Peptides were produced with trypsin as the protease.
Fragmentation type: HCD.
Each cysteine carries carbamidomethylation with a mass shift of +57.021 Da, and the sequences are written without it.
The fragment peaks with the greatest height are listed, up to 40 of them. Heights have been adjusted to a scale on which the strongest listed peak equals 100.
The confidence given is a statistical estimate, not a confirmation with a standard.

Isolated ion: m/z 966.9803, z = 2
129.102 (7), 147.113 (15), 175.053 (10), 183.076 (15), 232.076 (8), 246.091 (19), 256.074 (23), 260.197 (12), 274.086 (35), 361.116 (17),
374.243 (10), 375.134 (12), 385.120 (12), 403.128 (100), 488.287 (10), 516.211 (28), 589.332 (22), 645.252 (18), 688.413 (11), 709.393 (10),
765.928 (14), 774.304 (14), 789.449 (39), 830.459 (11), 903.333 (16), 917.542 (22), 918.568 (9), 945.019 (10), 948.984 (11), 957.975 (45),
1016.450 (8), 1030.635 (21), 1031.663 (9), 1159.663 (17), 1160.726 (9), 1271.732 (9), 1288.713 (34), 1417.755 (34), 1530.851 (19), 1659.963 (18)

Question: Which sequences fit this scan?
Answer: [+42.0106]-CAELEEELKTVTNNLK
Est. probability: 99%
Lower-ranked matches: n/a

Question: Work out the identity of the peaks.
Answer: 403.128: b3 | 957.975: prec-H2O++ | 789.449: y7 | 274.086: b2 | 1417.755: y12 | 1288.713: y11 | 516.211: b4 | 256.074: b2-H2O | 917.542: y8 | 589.332: y5 | 1030.635: y9 | 246.091: a2 | 1530.851: y13 | 645.252: b5 | 1159.663: y10 | 903.333: b7 | 147.113: y1 | 765.928: y13++ | 774.304: b6 | 375.134: a3 | 260.197: y2 | 385.120: b3-H2O | 830.459: y14++ | 709.393: y12++ | 374.243: y3 | 175.053: a1 | 488.287: y4 | 129.102: y1-H2O

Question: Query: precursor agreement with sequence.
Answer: From the calculated m/z, 966.9828, an error of -2.6 ppm follows.